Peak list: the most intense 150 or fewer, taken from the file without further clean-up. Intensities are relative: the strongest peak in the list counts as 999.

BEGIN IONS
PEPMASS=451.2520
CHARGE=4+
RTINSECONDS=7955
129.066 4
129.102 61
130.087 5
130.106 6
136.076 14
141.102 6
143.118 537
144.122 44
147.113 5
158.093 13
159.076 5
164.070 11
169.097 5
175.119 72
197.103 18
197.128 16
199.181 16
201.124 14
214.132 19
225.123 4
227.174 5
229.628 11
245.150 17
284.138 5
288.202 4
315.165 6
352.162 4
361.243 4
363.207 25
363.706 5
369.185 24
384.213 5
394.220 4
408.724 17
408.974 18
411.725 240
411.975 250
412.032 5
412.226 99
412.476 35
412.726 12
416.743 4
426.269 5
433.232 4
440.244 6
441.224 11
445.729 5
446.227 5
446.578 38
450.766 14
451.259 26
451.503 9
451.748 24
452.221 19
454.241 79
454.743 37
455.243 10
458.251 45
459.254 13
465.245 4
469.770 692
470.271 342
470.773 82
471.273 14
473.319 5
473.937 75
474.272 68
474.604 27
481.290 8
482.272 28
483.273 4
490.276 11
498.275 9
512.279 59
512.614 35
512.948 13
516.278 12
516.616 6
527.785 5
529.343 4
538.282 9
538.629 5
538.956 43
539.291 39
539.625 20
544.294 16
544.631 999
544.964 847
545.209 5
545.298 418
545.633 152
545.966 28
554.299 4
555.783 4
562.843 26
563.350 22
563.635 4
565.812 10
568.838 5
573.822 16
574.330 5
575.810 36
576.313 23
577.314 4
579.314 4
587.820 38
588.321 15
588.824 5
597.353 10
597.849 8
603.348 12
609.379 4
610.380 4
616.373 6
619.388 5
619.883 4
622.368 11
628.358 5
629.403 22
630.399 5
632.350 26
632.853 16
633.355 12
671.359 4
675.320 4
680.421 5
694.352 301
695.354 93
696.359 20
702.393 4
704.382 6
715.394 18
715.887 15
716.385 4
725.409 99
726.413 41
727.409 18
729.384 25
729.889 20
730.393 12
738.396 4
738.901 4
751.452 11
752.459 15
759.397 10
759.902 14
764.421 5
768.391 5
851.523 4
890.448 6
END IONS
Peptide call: [Carbamidomethyl]-IPDRLPDGRPAVPWR (prob. 75%) or IPD[Carbamidomethyl]RLPDGRPAVPWR (prob. 5%) or something else (prob. 20%)
Annotation (first sequence): 141.102 internal PA-CO, 143.118 a1, 144.122 a1 iso1, 158.093 y1-NH3, 169.097 internal PA, 175.119 y1, 197.128 internal VP, 229.628 y3^2, 284.138 internal PW, 363.207 y6^2, 363.706 y6^2 iso1, 369.185 internal PDR, 384.213 y10^3, 408.724 y14^4, 408.974 y14^4 iso1, 440.244 y3-H2O, 441.224 y3-NH3, 458.251 y3, 459.254 y3 iso1, 469.770 y8^2, 470.271 y8^2 iso1, 470.773 y8^2 iso2, 471.273 y8^2 iso3, 473.937 y12^3, 474.272 y12^3 iso1, 474.604 y12^3 iso2, 482.272 internal PDRL, 483.273 internal PDRL iso1, 512.279 y13^3, 512.614 y13^3 iso1, 512.948 y13^3 iso2, 544.631 y14^3, 544.964 y14^3 iso1, 545.298 y14^3 iso2, 545.633 y14^3 iso3, 575.810 y10^2, 576.313 y10^2 iso1, 587.820 b10^2, 588.321 b10^2 iso1, 588.824 b10^2 iso2, 628.358 y5, 632.350 y11^2, 632.853 y11^2 iso1, 633.355 y11^2 iso2, 694.352 internal PDRLPD, 695.354 internal PDRLPD iso1, 696.359 internal PDRLPD iso2, 725.409 y6, 726.413 y6 iso1, 727.409 y6 iso2, 759.397 y13-NH3^2, 759.902 y13-NH3^2 iso1

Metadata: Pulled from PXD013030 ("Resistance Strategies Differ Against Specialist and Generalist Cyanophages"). Conditions of this sample: organism: Synechococcus; treatment: cyanophage infection. Digested with trypsin. Instrument used: Q Exactive. Fragmentation used: HCD.